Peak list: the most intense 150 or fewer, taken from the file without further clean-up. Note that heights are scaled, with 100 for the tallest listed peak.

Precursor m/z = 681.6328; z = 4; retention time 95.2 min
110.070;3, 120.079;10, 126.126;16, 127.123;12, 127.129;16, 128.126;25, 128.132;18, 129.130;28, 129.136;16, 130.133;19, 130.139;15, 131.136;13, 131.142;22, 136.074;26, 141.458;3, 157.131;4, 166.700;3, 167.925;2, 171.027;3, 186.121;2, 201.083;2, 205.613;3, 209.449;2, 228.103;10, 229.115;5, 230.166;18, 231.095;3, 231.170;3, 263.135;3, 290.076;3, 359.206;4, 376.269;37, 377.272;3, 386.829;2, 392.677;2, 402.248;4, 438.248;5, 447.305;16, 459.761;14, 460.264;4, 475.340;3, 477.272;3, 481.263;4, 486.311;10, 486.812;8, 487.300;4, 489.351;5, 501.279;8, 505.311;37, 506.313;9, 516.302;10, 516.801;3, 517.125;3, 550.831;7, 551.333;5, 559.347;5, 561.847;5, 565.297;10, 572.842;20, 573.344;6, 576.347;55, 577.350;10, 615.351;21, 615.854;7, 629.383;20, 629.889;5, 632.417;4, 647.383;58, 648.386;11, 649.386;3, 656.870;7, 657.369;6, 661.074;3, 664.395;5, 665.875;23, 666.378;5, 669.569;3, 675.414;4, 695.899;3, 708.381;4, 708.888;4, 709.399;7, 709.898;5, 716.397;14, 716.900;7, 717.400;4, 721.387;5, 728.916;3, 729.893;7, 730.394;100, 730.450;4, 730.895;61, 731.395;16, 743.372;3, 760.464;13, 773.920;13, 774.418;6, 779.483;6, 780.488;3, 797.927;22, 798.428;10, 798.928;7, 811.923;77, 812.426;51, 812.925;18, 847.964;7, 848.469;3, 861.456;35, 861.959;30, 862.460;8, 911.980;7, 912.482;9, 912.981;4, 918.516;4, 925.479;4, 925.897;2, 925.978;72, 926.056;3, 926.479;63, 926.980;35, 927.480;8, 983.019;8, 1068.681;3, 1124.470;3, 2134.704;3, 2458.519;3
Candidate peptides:
* [TMT6plex]-EAAIK[TMT6plex]EETEYVELLAAEK[TMT6plex]: almost certain
Formula: C114[13C]12H206N23[15N]3O39
Precursor mass error: -8.4 ppm
Share of listed intensity explained: 75%
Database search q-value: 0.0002
Protein match: Transmembrane and coiled-coil domain-containing protein 3 (Tmco3, Q8BH01)
Position in protein: 144-161
Observed mass: 2722.502 Da
Fragment annotation:
- reporter, 126.13
- reporter, 127.12
- reporter, 127.13
- reporter, 128.13
- reporter, 128.13
- reporter, 129.13
- reporter, 129.14
- reporter, 130.13
- reporter, 130.14
- reporter, 131.14
- reporter, 131.14
- Y immonium, 136.07
- internal AE, 201.08
- internal VE, 229.12
- intact tag, 230.17
- internal ET, 231.10
- intact tag+i, 231.17
- internal YV, 263.14
- b1, 359.21
- y1, 376.27
- y1+i, 377.27
- a2, 402.25
- b5(2+), 486.31
- b5(2+)+i, 486.81
- y2-H2O, 487.30
- b3, 501.28
- y2, 505.31
- y2+i, 506.31
- b6(2+), 550.83
- b6(2+)+i, 551.33
- y3, 576.35
- y3+i, 577.35
- b7(2+), 615.35
- b7(2+)+i, 615.85
- y4, 647.38
- y4+i, 648.39
- y4+2i, 649.39
- b8-H2O(2+), 656.87
- b8-H2O(2+)+i, 657.37
- b8(2+), 665.88
- b8(2+)+i, 666.38
- b9-H2O(2+), 721.39
- b9(2+), 730.39
- b9(2+)+i, 730.90
- b9(2+)+2i, 731.40
- y5, 760.46
- b10(2+), 811.92
- b10(2+)+i, 812.43
- b10(2+)+2i, 812.93
- b11(2+), 861.46
- b11(2+)+i, 861.96
- b11(2+)+2i, 862.46
- b12(2+), 925.98
- b12(2+)+i, 926.48
- b12(2+)+2i, 926.98
- b12(2+)+3i, 927.48

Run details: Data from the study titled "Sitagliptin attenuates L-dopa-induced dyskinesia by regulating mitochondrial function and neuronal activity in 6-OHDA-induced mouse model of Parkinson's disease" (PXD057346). The origin of the sample is Mus musculus. Recorded for this sample: run type: fraction series; material: striatum; mixed conditions: vehicle + L-dopa and sitagliptin + L-dopa; fraction: fraction 11. The peptides come from proteins digested with trypsin. MS2 spectra: HCD, acquired on Orbitrap Exploris 240.